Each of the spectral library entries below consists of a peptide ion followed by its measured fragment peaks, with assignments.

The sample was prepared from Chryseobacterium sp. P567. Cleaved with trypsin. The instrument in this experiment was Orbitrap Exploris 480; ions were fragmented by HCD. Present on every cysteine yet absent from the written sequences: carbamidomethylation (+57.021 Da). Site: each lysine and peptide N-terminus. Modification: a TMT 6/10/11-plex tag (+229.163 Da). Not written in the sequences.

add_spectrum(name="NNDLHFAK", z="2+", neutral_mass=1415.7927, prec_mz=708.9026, mz=[110.071, 112.087, 136.075, 143.118, 155.118, 158.092, 158.136, 170.081, 171.113, 175.119, 175.156, 176.160, 188.159, 198.076, 199.071, 202.078, 226.119, 230.170, 245.124, 248.181, 250.119, 256.144, 262.151, 278.114, 285.156, 298.139, 301.208, 301.243, 315.166, 329.239, 331.217, 341.145, 344.109, 344.213, 376.276, 408.188, 420.224, 423.814, 424.314, 426.198, 430.260, 447.313, 475.344, 476.347, 481.827, 492.302, 504.336, 509.306, 518.349, 522.230, 523.304, 554.257, 555.265, 562.377, 565.851, 573.282, 579.349, 579.849, 591.366, 594.381, 617.418, 630.341, 633.414, 634.415, 636.385, 658.400, 658.904, 667.339, 674.323, 676.381, 676.884, 686.364, 691.348, 692.335, 699.900, 700.393, 731.439, 748.437, 749.444, 795.433, 823.422, 844.523, 876.501, 924.498, 925.500, 942.500, 959.545, 963.528, 970.494, 1041.532, 1052.544, 1088.559, 1164.712, 1187.637, 1241.650, 1242.654, 1244.661, 1258.683, 1259.683, 1262.693], intensity=[12, 4, 8, 7, 4, 7, 4, 4, 6, 25, 4, 8, 6, 6, 4, 100, 4, 75, 10, 5, 5, 9, 5, 5, 22, 4, 4, 13, 6, 16, 4, 15, 4, 7, 44, 11, 7, 5, 8, 7, 4, 24, 5, 5, 5, 6, 5, 5, 6, 7, 11, 5, 5, 8, 6, 48, 4, 7, 10, 24, 4, 7, 7, 8, 5, 7, 34, 4, 6, 4, 15, 17, 6, 11, 13, 27, 17, 7, 16, 8, 21, 18, 4, 5, 7, 6, 4, 5, 16, 7, 4, 11, 5, 14, 8, 9, 4, 32, 58, 20], assignment=["immonium H", "", "", "", "", "", "", "", "", "", "", "", "", "", "", "", "", "intact tag", "", "", "", "", "", "", "", "", "", "", "", "", "", "", "", "b1", "y1", "", "", "", "", "", "a2", "y2", "", "", "", "", "", "", "", "", "", "", "", "", "", "b3", "", "", "", "y3", "", "", "", "", "", "", "", "", "", "", "", "b4", "", "", "prec-H2O 2+", "prec-NH3 2+", "y4", "", "", "a5", "b5", "y5", "", "", "", "a6", "y6", "", "b6", "b7", "", "", "", "", "", "", "", "", "", ""])
P(correct): 99%

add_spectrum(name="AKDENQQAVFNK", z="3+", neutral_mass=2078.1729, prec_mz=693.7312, mz=[110.071, 120.080, 158.137, 159.133, 175.156, 176.159, 188.160, 202.078, 230.170, 301.207, 313.244, 329.736, 330.271, 333.192, 338.249, 338.741, 351.257, 376.275, 386.748, 387.250, 437.773, 451.771, 460.285, 473.292, 479.261, 480.261, 490.318, 494.794, 508.792, 517.306, 558.322, 558.824, 572.321, 572.822, 581.335, 614.340, 614.854, 615.366, 616.366, 620.360, 622.355, 622.853, 628.337, 636.342, 636.851, 637.385, 649.859, 650.370, 658.371, 663.856, 671.867, 672.369, 682.381, 687.724, 688.056, 699.395, 707.906, 713.389, 721.403, 721.903, 736.455, 773.492, 781.443, 795.438, 807.491, 844.441, 852.460, 852.955, 859.445, 861.459, 889.990, 902.534, 917.000, 918.525, 925.511, 935.551, 944.008, 944.504, 952.021, 952.519, 953.016, 961.029, 961.530, 987.508, 1016.577, 1046.585, 1063.606, 1114.567, 1115.571, 1144.635, 1177.647, 1186.607, 1272.694, 1285.679, 1306.694, 1343.727, 1442.798, 1747.897, 1762.935, 1764.926], intensity=[3, 7, 3, 3, 3, 6, 5, 15, 51, 4, 3, 3, 3, 4, 2, 3, 5, 26, 6, 56, 3, 16, 3, 4, 3, 5, 44, 7, 21, 10, 3, 32, 4, 48, 20, 5, 4, 4, 7, 3, 2, 41, 10, 6, 100, 74, 4, 5, 12, 11, 7, 90, 9, 12, 56, 3, 6, 6, 3, 34, 45, 7, 3, 6, 44, 2, 3, 7, 2, 3, 4, 3, 3, 6, 7, 14, 3, 4, 3, 15, 28, 37, 83, 4, 10, 3, 4, 3, 6, 10, 3, 5, 6, 4, 6, 7, 5, 3, 4, 7], assignment=["", "immonium F", "", "", "", "", "", "", "intact tag", "b1", "", "b2 2+", "", "", "", "", "", "y1", "", "b3 2+", "", "b4 2+", "", "y2-NH3", "", "", "y2", "", "b5 2+", "", "", "", "", "b6 2+", "", "", "", "", "", "y3-NH3", "", "", "b7-NH3 2+", "", "b7 2+", "y3", "", "", "", "b8-NH3 2+", "", "b8 2+", "", "prec-H2O 3+", "prec-NH3 3+", "", "", "b9-NH3 2+", "", "b9 2+", "y4", "b3", "", "b10 2+", "y5", "", "b11 2+", "", "", "", "y11 2+", "b4", "", "y6-NH3", "", "y6", "", "", "", "", "", "", "", "", "b5", "y7-NH3", "y7", "", "", "b6", "y8", "", "b7", "", "y9", "b8", "b9", "", "", ""])
P(correct): 99%